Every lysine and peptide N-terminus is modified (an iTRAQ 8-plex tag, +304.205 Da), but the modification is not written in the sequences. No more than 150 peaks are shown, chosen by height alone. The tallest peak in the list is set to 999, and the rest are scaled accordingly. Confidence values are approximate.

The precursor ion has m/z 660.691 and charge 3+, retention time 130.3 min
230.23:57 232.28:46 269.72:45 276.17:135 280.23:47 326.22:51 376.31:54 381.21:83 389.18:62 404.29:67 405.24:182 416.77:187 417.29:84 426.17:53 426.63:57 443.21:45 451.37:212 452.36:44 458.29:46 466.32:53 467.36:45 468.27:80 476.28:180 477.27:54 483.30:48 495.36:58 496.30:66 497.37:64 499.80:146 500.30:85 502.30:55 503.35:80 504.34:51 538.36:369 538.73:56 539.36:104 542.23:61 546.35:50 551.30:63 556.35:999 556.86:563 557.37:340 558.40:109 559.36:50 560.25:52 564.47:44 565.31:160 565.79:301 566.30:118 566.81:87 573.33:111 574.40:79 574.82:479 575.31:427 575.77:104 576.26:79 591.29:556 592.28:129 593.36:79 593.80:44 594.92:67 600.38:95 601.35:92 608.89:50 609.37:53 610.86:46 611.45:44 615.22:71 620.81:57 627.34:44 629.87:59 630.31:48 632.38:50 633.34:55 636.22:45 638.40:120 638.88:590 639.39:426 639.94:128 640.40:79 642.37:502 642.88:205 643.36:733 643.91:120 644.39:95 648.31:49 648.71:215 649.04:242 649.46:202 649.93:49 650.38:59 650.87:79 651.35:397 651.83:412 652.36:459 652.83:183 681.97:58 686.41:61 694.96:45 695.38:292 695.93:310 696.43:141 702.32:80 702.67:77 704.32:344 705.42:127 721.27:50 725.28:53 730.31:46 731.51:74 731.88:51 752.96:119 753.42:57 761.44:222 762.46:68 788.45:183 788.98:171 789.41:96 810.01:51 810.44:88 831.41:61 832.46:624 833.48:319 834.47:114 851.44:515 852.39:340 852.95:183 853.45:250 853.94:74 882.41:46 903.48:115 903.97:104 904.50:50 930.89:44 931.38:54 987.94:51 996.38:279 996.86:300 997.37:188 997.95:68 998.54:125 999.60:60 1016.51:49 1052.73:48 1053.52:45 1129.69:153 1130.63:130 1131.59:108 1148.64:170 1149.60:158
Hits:
  VVEEAPSIFLDAETR, 0.99
Molecular formula: C81[13C]7H142N21[15N]O29 | Share of listed intensity explained: 35% | Cleavages seen: 13 of 14 | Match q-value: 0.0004 | Protein match: Propionyl-CoA carboxylase alpha chain, mitochondrial (PCCA, P05165) | Residues: 299-313 | Species: Homo sapiens | Measured neutral mass: 1979.051 Da | Order not shown by the fragments: P6-S7
Peak annotations:
276.17 → y2
376.31 → a1
404.29 → b1
405.24 → y3
476.28 → y4
477.27 → y4+i
503.35 → b2
556.35 → b8-18(2+)
565.31 → b8(2+)
573.33 → y5-18
574.82 → y10(2+)
591.29 → y5
592.28 → y5+i
632.38 → b3
638.88 → b9(2+)
695.38 → b10(2+)
704.32 → y6
705.42 → y6+i
752.96 → b11(2+)
761.44 → b4
762.46 → b4+i
788.45 → b12(2+)
832.46 → b5
833.48 → b5+i
851.44 → y7
852.39 → y7+i
852.95 → b13(2+)
903.48 → b14(2+)
1016.51 → b7
1129.69 → b8
1130.63 → b8+i
1148.64 → y10

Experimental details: Sample: Homo sapiens. Recorded for this sample: material: brain frontal lobe extract; clinical group: non-dementia postmortem; extract: streptavidin affinity capture eluate with biotinylated somatostatin peptide baits; mixed baits: SST28, SST14, SST14Δ7–10 control. Peptides were produced with trypsin as the protease. Mass spectrometer: Orbitrap Fusion ETD. Fragmentation method: CID. Expect fragment mass errors of up to 0.5 m/z.